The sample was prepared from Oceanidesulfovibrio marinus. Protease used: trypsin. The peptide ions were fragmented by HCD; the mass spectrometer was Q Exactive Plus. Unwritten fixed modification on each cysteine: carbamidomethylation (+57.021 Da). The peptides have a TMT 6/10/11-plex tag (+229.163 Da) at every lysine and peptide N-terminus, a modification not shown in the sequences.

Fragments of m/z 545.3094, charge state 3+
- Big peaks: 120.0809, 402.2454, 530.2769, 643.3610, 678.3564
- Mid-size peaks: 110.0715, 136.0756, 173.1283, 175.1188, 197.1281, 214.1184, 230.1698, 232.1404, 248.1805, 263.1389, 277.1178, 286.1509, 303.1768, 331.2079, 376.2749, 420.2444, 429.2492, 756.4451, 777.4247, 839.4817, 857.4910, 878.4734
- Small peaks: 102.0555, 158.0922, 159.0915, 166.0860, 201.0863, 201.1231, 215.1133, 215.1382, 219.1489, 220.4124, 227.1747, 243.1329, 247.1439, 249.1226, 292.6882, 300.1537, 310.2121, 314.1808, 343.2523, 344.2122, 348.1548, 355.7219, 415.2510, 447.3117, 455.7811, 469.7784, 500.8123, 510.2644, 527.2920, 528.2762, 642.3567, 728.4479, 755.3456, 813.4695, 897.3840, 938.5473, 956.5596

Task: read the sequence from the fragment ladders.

A precursor at m/z 545.3094 with charge 3+ means a neutral mass of 1632.906 Da.

y ions in order from the C-terminus, measured from water plus a proton (19.018):
y1 175.1188: +156.1010 = R
y2 232.1404: +57.0216 = G
y3 331.2079: +99.0675 = V
y4 402.2454: +71.0375 = A
y6 678.3564: +276.1110 = a gap that fits E + F (order open)
y7 777.4247: +99.0683 = V
y8 878.4734: +101.0487 = T
What is left from the last y ion to MH+: 755.44 = unidentified residues

b-ion ladder, read starting at the N-terminus, from a single proton (1.007):
b1 344.2122: +343.2049 = N with the terminal +229.16
b2 415.2510: +71.0388 = A
b3 530.2769: +115.0259 = D
b4 643.3610: +113.0841 = L/I
b5 756.4451: +113.0841 = L/I
b6 857.4910: +101.0459 = T
b7 956.5596: +99.0686 = V

Together the steps give NADLLTV[gap 276.1110]AVGR, with each open stretch written as its mass. L stands for leucine or isoleucine, which have the same mass.

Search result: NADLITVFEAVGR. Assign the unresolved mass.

276.1110: FE, 276.111 by calculation
Its calculated mass is 1632.904 Da, and the precursor gives 1632.906.

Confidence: 0.99
Ion assignments: b4 at 643.3610, y6 at 678.3564, b3 at 530.2769, Imm-F at 120.0809, y4 at 402.2454, b6-18 at 839.4817, y1 at 175.1188, y8 at 878.4734, b5 at 756.4451, internal-TV-28 at 173.1283, cleaved tag at 230.1698, y7 at 777.4247, y2 at 232.1404, internal-IT-18 at 197.1281, b6 at 857.4910, y3 at 331.2079, internal-FE at 277.1178, internal-TV at 201.1231, y1-17 at 158.0922, internal-FEA at 348.1548, internal-FE-28 at 249.1226, internal-VF-28 at 219.1489, b2 at 415.2510, y2-17 at 215.1133, internal-VF at 247.1439, Imm-E at 102.0555, internal-IT at 215.1382, b7 at 956.5596, internal-EA at 201.0863, internal-ADL at 300.1537, y3-17 at 314.1808, internal-LI at 227.1747, b7-18 at 938.5473, b1 at 344.2122, a5 at 728.4479